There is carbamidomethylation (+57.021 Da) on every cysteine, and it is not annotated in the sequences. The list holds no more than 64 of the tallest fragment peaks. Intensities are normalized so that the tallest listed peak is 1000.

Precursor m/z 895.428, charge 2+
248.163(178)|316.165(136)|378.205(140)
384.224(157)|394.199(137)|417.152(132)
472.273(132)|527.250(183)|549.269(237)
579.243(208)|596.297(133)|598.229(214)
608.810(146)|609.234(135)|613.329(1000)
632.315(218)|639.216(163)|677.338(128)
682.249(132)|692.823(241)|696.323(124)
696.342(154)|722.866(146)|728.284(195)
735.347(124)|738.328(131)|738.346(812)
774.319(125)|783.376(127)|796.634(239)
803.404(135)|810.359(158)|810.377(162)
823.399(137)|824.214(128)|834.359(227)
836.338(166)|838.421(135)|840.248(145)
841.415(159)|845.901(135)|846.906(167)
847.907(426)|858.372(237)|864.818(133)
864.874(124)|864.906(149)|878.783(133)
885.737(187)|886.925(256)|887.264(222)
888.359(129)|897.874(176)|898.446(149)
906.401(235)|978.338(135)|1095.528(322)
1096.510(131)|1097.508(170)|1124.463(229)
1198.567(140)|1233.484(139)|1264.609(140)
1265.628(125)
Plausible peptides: {"GLGSPDPAPCGPAPPGNTK": "fairly high, 90%"}
Mods: only the fixed ones; Cleavages seen: 6 of 18; From protein: B-cell scaffold protein with ankyrin repeats (BANK1, Q8NDB2); Protein positions: 9-27; Measured neutral mass: 1788.841 Da; Order taken from the database: G1-L2, G3-S4, P5-D6, P7-A8, P9-A13, P14-N17, T18-K19
Peak annotations:
248.163(178) <y2>|316.165(136) <unknown>|378.205(140) <unknown>
384.224(157) <unknown>|394.199(137) <unknown>|417.152(132) <unknown>
472.273(132) <unknown>|527.250(183) <b6>|549.269(237) <unknown>
579.243(208) <unknown>|596.297(133) <y6-NH3>|598.229(214) <unknown>
608.810(146) <unknown>|609.234(135) <unknown>|613.329(1000) <y6>
632.315(218) <y13++>|639.216(163) <unknown>|677.338(128) <b8-H2O>
682.249(132) <unknown>|692.823(241) <unknown>|696.323(124) <unknown>
696.342(154) <unknown>|722.866(146) <unknown>|728.284(195) <unknown>
735.347(124) <unknown>|738.328(131) <unknown>|738.346(812) <y15++>
774.319(125) <unknown>|783.376(127) <unknown>|796.634(239) <unknown>
803.404(135) <unknown>|810.359(158) <unknown>|810.377(162) <y17++>
823.399(137) <unknown>|824.214(128) <unknown>|834.359(227) <unknown>
836.338(166) <unknown>|838.421(135) <unknown>|840.248(145) <unknown>
841.415(159) <unknown>|845.901(135) <unknown>|846.906(167) <unknown>
847.907(426) <unknown>|858.372(237) <unknown>|864.818(133) <unknown>
864.874(124) <unknown>|864.906(149) <unknown>|878.783(133) <unknown>
885.737(187) <unknown>|886.925(256) <parent-NH3++>|887.264(222) <unknown>
888.359(129) <unknown>|897.874(176) <unknown>|898.446(149) <unknown>
906.401(235) <unknown>|978.338(135) <unknown>|1095.528(322) <y11>
1096.510(131) <unknown>|1097.508(170) <unknown>|1124.463(229) <unknown>
1198.567(140) <unknown>|1233.484(139) <unknown>|1264.609(140) <unknown>
1265.628(125) <unknown>

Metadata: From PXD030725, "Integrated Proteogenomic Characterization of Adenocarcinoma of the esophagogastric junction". The sample under study is from Homo sapiens. Recorded for this sample: material: esophagogastric junction tissue. Digestion of the proteins employed trypsin. What were the spectra measured on? autoflex.